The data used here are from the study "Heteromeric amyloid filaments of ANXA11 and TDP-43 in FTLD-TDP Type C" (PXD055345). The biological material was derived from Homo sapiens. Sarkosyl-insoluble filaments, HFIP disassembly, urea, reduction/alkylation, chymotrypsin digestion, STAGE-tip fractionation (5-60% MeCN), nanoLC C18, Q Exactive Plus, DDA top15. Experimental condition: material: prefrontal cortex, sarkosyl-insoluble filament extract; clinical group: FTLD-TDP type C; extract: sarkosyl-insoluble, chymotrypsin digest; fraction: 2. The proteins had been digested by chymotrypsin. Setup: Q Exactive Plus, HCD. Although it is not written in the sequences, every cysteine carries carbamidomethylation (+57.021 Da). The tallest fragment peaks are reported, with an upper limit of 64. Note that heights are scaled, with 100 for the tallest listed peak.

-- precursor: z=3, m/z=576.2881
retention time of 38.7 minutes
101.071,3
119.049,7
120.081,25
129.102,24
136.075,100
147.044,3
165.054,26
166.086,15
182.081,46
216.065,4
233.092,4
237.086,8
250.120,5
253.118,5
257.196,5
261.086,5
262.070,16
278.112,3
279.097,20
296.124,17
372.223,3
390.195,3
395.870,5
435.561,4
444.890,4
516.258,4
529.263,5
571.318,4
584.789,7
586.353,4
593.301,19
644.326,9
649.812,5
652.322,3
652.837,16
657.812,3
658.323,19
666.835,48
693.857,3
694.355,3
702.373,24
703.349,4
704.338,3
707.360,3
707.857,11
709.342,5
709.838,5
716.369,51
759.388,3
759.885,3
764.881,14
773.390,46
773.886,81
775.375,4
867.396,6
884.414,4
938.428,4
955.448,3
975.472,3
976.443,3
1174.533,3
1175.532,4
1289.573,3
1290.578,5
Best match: KKDAQSNAARDFVNY
Match probability: 0.99
Runners-up: none found
Molecular formula: C74H115N23O25
Monoisotopic mass: 1725.8434 Da
Mass error: -0.6 ppm
Protein match: ATP-dependent RNA helicase A (DHX9, Q08211)
Taxon: Homo sapiens
Neutral mass: 1725.842 Da
Peaks accounted for:
101.07	imm Q
120.08	imm F
129.10	b2++
136.08	imm Y
182.08	y1+
257.20	b2+
278.11	y2-H2O+
279.10	y2-NH3+
296.12	y2+
372.22	b3+
571.32	b5+
584.79	b11-NH3++
593.30	b11++
658.32	b12-NH3++
666.84	b12++
707.36	b13-H2O++
707.86	b13-NH3++
716.37	b13++
764.88	b14-NH3++
773.39	b14++
773.89	b14++ M+1
867.40	y7-NH3+
938.43	y8-NH3+